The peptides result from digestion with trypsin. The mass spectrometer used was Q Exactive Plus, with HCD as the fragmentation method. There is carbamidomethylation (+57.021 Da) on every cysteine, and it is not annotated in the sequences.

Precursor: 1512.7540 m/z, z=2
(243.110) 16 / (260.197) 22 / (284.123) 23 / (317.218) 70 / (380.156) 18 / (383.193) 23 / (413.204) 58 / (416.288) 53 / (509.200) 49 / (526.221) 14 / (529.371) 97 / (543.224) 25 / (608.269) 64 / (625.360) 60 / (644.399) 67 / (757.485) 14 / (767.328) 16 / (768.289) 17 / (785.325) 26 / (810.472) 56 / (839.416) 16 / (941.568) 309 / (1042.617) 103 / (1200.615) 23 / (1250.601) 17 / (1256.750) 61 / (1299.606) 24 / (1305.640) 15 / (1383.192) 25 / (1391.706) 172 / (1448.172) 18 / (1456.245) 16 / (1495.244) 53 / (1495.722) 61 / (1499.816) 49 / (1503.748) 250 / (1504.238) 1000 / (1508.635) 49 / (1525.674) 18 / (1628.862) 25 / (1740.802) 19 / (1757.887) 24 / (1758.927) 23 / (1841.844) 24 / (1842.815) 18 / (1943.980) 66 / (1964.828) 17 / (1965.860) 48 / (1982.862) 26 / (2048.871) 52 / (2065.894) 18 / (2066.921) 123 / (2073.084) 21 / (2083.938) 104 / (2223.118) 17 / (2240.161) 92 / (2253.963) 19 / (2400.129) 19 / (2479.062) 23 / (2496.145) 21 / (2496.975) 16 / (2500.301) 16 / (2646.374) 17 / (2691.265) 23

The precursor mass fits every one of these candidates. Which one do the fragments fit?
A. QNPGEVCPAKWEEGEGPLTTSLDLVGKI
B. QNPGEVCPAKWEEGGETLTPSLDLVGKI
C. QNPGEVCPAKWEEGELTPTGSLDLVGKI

The answer is QNPGEVCPAKWEEGGETLTPSLDLVGKI, option B.

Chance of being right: 99%
Ions assigned: 1504.238 -> parent-NH3++, 941.568 -> y9, 1503.748 -> parent-H2O++, 1391.706 -> y26++, 2066.921 -> b19-NH3, 2083.938 -> b19, 1042.617 -> y10, 529.371 -> y5, 2240.161 -> y21, 317.218 -> y3, 644.399 -> y6, 1943.980 -> y18, 608.269 -> b6-NH3, 1256.750 -> y12, 625.360 -> internal-PSLDLV, 413.204 -> internal-PSLD, 416.288 -> y4, 1508.635 -> b13-NH3, 509.200 -> b5-NH3, 1499.816 -> y15, 1965.860 -> b18-NH3, 785.325 -> b7, 1982.862 -> b18, 543.224 -> internal-PGEVC, 1628.862 -> y16, 1383.192 -> y26-NH3++, 284.123 -> internal-PGE, 1200.615 -> y22++, 383.193 -> internal-PGEV, 2691.265 -> b25-NH3, 260.197 -> y2, 2496.145 -> b23, 1525.674 -> b13, 380.156 -> b4-NH3, 768.289 -> b7-NH3, 243.110 -> b2, 1305.640 -> y24-H2O++, 526.221 -> b5, 757.485 -> y7